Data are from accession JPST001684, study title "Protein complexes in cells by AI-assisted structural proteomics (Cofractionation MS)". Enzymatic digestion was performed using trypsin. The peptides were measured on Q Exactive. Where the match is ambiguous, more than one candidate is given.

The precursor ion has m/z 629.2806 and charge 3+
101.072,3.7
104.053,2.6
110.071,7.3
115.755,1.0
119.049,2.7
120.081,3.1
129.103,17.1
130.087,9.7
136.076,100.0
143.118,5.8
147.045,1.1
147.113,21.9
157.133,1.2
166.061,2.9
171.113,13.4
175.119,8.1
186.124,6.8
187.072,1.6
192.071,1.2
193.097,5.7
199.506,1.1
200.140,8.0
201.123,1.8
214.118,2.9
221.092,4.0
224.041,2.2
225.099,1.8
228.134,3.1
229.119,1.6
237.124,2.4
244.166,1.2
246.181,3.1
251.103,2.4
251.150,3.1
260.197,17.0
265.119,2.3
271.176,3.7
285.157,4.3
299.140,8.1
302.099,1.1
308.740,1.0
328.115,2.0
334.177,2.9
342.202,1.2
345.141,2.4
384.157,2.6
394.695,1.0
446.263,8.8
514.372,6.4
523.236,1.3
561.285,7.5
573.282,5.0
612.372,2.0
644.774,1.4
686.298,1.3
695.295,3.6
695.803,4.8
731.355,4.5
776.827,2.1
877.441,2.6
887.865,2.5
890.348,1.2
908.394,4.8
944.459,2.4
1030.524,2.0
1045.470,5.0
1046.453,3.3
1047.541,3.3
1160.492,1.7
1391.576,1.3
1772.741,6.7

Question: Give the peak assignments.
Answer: 101.072: Imm-Q, 104.053: Imm-M, 110.071: Imm-H, 129.103: y1-H2O, 130.087: y1-NH3, 136.076: Imm-Y, 143.118: a2, 147.113: y1, 171.113: b2, 187.072: internal GE, 193.097: internal GY-CO, 221.092: internal GY, 225.099: internal HS, 237.124: internal YT-CO, 260.197: y2, 265.119: internal YT, 302.099: internal N(deam)GE, 334.177: b3, 345.141: internal TQD, 384.157: internal GYY, 446.263: y4, 523.236: y9²⁺, 561.285: y5, 644.774: y11²⁺, 686.298: y12-H2O²⁺, 695.295: y12²⁺, 776.827: y13²⁺, 908.394: y8, 1045.470: y9, 1160.492: y10, 1772.741: y15

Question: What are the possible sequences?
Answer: IGYYTQDHSEMN(deam)GELK
Confidence: secure, 99%
Competing matches: none found